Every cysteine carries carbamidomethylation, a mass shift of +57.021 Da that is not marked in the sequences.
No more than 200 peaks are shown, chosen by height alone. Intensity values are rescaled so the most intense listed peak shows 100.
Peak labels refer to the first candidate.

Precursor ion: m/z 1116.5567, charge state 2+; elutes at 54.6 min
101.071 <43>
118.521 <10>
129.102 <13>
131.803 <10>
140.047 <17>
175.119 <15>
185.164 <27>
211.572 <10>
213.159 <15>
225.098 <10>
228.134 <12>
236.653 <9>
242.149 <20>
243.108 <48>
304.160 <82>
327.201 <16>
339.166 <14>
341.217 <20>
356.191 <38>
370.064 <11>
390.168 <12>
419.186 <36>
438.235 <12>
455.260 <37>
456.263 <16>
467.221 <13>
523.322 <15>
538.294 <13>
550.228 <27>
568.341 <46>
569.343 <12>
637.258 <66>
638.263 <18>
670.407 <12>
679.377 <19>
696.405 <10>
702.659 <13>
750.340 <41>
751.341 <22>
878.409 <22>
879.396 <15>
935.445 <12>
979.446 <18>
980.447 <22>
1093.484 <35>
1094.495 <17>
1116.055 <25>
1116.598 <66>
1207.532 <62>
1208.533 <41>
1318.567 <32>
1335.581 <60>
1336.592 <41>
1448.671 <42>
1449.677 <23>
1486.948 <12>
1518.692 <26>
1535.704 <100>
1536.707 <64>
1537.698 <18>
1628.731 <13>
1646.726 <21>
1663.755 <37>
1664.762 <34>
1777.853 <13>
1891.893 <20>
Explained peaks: 101.071 = Q immonium, 175.119 = y1+, 185.164 = a2+, 213.159 = b2+, 228.134 = int. NL, 242.149 = int. LQ, 243.108 = int. QN, 304.160 = y2+, 341.217 = b3+, 356.191 = int. LQN, 419.186 = y3+, 438.235 = b4-NH3+, 455.260 = b4+, 456.263 = b4+ iso1, 550.228 = y4+, 568.341 = b5+, 569.343 = b5+ iso1, 637.258 = y5+, 638.263 = y5+ iso1, 679.377 = b6-NH3+, 696.405 = b6+, 750.340 = y6+, 751.341 = y6+ iso1, 878.409 = y7+, 979.446 = y8+, 1093.484 = y9+, 1094.495 = y9+ iso1, 1318.567 = y11-H2O+, 1518.692 = y13-H2O+, 1646.726 = y14-H2O+, 1777.853 = y15+, 1891.893 = y16+
Peptide candidates:
#1 VLQNLQSLQDNTQLSMDER - probable, 90%
PTMs: none | Formula: C91H154N28O35S | Share of listed intensity explained: 50% | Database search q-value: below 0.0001 | From protein: Very long-chain specific acyl-CoA dehydrogenase, mitochondrial (LOC116295518, A0A6P8HV19) | Observed mass: 2231.099 Da

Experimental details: Derived from Actinia fragacea. Recorded for this sample: material: nematocysts; extract: SDT buffer protein extract, trypsin digest. The enzyme used for digestion was trypsin. Measurements were performed with Q Exactive HF as the instrument.